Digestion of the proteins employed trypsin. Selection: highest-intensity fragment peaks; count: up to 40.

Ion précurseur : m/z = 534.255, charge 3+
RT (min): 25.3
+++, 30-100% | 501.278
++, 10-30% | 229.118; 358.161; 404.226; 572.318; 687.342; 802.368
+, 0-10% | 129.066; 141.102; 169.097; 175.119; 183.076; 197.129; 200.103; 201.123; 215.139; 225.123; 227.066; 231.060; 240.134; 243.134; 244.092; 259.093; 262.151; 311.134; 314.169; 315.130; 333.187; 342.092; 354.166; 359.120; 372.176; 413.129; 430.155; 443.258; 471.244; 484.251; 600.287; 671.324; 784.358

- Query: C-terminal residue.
  R, that is, arginine.

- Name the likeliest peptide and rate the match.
  VEELEAQDDAPAASR
Chance of being right: 0.99

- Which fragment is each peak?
  501.28 = y(5); 404.23 = y(4); 572.32 = y(6); 802.37 = y(8); 229.12 = b(2); 358.16 = b(3); 687.34 = y(7); 201.12 = a(2); 600.29 = b(5); 333.19 = y(3); 243.13 = internal EL; 372.18 = internal EEL; 471.24 = b(4); 200.10 = internal AQ; 175.12 = y(1); 354.17 = internal EEL-H2O; 259.09 = internal EE; 215.14 = internal EL-CO; 430.16 = internal AQDD; 671.32 = b(6); 169.10 = internal AP; 141.10 = internal AP-CO; 484.25 = y(5)-NH3; 231.06 = internal DD; 240.13 = internal APA; 359.12 = internal QDD; 262.15 = y(2); 784.36 = y(8)-H2O; 225.12 = internal EL-H2O; 314.17 = internal LEA; 315.13 = internal AQD; 244.09 = internal QD